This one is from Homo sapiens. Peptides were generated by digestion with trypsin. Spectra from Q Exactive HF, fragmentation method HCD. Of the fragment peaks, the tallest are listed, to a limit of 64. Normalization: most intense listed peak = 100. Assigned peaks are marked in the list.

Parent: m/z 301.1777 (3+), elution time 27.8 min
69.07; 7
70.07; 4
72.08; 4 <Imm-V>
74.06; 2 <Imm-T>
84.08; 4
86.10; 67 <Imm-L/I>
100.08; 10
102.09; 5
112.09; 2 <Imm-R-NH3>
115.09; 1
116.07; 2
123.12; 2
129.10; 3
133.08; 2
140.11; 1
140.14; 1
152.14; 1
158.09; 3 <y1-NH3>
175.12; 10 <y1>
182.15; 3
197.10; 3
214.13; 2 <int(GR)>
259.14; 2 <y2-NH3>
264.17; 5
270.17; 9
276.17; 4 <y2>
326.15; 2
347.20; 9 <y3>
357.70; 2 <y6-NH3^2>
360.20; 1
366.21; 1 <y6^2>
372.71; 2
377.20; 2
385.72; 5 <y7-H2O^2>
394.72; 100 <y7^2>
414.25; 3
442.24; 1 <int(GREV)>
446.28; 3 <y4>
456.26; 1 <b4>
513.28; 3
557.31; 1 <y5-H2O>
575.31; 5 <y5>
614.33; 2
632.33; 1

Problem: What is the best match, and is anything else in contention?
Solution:
- IGREVATR, 0.99

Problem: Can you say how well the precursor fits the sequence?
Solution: Computed m/z 301.1786, giving -3.1 ppm error.